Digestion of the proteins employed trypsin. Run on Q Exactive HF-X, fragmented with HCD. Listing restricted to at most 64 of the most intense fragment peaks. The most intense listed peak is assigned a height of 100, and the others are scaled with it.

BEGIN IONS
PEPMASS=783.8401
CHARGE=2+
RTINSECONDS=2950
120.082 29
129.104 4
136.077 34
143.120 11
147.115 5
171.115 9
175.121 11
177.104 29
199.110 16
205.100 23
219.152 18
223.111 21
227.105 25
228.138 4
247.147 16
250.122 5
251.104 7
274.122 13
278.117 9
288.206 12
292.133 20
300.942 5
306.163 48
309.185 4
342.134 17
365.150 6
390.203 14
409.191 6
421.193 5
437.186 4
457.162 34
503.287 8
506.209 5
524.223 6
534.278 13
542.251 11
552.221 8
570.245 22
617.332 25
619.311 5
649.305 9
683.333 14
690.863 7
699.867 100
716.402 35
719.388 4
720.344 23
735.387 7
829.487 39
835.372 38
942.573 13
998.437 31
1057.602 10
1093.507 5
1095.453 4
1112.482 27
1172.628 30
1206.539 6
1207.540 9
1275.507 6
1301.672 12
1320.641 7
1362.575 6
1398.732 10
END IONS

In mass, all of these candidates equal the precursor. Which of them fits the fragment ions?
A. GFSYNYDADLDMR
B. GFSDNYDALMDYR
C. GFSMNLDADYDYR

Option: A; peptide: GFSYNYDADLDMR. Matched b and y fragment ions: 12 for A, 5 for B and 5 for C.

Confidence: almost certain, 99%
What each peak is: 120.082 (immonium F); 136.077 (immonium Y); 175.121 (y1); 177.104 (a2); 205.100 (b2); 274.122 (b3-18); 292.133 (b3); 306.163 (y2); 365.150 (int(SYN)); 421.193 (y3); 437.186 (b4-18); 534.278 (y4); 552.221 (b5-17); 649.305 (y5); 720.344 (y6); 835.372 (y7); 998.437 (y8); 1095.453 (y9-17); 1112.482 (y9); 1362.575 (y11)